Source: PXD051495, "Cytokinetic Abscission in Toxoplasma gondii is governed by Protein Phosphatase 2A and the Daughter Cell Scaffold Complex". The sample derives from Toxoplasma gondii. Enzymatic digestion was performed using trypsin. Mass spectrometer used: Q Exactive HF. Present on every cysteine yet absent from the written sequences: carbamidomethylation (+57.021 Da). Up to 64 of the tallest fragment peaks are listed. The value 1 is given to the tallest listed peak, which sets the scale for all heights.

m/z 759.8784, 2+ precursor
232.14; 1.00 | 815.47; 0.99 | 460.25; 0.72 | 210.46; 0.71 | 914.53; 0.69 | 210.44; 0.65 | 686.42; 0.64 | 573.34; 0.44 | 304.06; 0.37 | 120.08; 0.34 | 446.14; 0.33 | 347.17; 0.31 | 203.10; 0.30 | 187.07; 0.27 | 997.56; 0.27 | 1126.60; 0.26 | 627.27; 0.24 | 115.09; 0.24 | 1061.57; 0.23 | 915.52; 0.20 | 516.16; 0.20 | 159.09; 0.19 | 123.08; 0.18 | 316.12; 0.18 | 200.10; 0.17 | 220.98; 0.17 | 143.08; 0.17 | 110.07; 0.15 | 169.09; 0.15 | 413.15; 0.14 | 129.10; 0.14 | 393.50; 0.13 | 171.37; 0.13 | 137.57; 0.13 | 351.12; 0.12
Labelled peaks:
  232.14 y2
  347.17 y3
  460.25 y4
  573.34 y5
  686.42 y6
  815.47 y7
  914.53 y8
  1061.57 y9
  143.08 b2
  200.10 b3
  997.56 y9-64
  115.09 a2
  187.07 internal GE
  316.12 internal GEE
Best hit: AAGEEM(+15.99)VELILDGR (99%)
Molecular formula: C63H107N17O24S; Mass error: +1.8 ppm; Measured neutral mass: 1517.742 Da